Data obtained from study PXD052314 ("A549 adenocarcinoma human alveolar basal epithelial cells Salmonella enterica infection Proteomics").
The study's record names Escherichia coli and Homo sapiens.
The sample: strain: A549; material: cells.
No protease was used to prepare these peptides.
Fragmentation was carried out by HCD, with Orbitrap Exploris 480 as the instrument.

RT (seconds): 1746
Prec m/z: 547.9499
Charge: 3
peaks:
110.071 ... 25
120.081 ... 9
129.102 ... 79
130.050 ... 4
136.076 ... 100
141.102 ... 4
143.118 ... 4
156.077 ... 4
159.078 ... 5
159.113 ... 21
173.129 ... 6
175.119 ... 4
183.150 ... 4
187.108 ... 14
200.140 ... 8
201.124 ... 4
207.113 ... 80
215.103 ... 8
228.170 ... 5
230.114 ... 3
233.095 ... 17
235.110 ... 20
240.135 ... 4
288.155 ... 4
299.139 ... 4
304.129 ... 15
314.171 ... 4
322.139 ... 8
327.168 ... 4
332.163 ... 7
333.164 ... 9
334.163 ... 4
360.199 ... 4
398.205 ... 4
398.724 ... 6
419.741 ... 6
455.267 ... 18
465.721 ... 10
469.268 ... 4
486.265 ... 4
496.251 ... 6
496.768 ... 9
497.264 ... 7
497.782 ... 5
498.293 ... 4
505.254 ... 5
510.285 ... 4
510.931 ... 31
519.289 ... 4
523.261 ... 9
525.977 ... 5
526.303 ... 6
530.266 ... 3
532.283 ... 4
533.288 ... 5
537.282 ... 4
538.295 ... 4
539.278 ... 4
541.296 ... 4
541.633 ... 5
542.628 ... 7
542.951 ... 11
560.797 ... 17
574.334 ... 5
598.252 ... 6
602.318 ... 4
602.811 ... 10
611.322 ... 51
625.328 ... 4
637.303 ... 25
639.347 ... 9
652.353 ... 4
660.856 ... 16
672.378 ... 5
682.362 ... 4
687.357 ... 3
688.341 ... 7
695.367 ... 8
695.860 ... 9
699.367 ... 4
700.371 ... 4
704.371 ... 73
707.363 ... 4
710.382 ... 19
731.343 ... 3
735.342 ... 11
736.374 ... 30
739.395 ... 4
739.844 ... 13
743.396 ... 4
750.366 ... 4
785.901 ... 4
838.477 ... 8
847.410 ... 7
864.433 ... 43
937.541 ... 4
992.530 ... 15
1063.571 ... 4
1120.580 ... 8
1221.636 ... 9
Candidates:
- AYSVTGAKQVNYRGQ, probability 0.99
Molecular formula: C71H112N22O23; Theoretical neutral mass: 1640.8271 Da; Mass error: +0.5 ppm; Intensity explained: 57%; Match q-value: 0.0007; Source protein: Calpain-1 catalytic subunit (CAPN1, P07384); Residues: 273-287; Observed mass: 1640.828 Da; Stretches of unproven order: R13-Q15
Peak annotations:
mz,ion
136.076,immonium Y
207.113,a2
704.371,y13++
611.322,y11++
864.433,y7
736.374,y6
637.303,y5
159.113,int SV-CO
235.110,b2
560.797,y10++
660.856,y12++
304.129,b3-H2O
992.530,y8
187.108,int SV
602.811,y11-NH3++
496.768,y8++
695.860,y13-NH3++
523.261,y4
1221.636,y11
200.140,int AK
695.367,y13-H2O++
1120.580,y10
322.139,b3
847.410,y7-NH3
173.129,int VT-CO
505.254,y4-H2O
159.078,int TG
602.318,y11-H2O++
785.901,y14++
201.124,int VT
532.283,y9++
360.199,y3
288.155,int SVT
1063.571,y9
130.050,y1-NH3
230.114,int TGA